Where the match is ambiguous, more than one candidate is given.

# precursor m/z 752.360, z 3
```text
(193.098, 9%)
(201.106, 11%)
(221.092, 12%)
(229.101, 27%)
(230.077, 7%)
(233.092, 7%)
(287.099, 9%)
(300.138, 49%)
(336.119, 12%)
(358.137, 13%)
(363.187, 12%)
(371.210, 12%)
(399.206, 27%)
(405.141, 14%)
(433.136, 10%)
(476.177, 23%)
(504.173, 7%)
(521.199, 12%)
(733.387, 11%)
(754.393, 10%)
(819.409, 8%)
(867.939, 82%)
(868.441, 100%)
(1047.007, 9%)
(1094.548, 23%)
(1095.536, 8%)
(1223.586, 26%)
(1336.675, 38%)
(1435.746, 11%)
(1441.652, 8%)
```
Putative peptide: YGDNAPMAVIEFVDRDVSEK
Estimated confidence: near certain, 99%
Theoretical neutral mass: 2254.0576 Da
Intensity explained: 85%
Backbone bonds with an ion: 10 of 19
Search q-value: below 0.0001
Protein's organism: Caulobacter vibrioides
Neutral mass: 2254.058 Da
Residues the ladder does not order: Y1-G2, N4-A5, M7-A8, F12-D14, R15-V17, S18-K20
Annotation: 193.098 -> a2+ | 201.106 -> int. PM-CO | 221.092 -> b2+ | 229.101 -> int. PM | 230.077 -> int. DN | 287.099 -> int. GDN | 300.138 -> int. APM | 336.119 -> b3+ | 358.137 -> int. GDNA | 363.187 -> y3+ | 399.206 -> int. PMAV | 433.136 -> b4-NH3+ | 504.173 -> b5-NH3+ | 521.199 -> b5+ | 733.387 -> y6+ | 819.409 -> y14++ | 867.939 -> y15++ | 868.441 -> y15++ 13C | 1094.548 -> y9+ | 1223.586 -> y10+ | 1336.675 -> y11+ | 1435.746 -> y12+

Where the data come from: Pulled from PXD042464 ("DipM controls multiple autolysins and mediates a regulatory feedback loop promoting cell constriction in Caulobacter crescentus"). organism=Caulobacter vibrioides. Recorded for this sample: strain: NA1000 derivative; material: cells; extract: anti-FLAG co-immunoprecipitation after formaldehyde crosslinking. Protease: trypsin. Instrument and fragmentation method: Q Exactive Plus, HCD.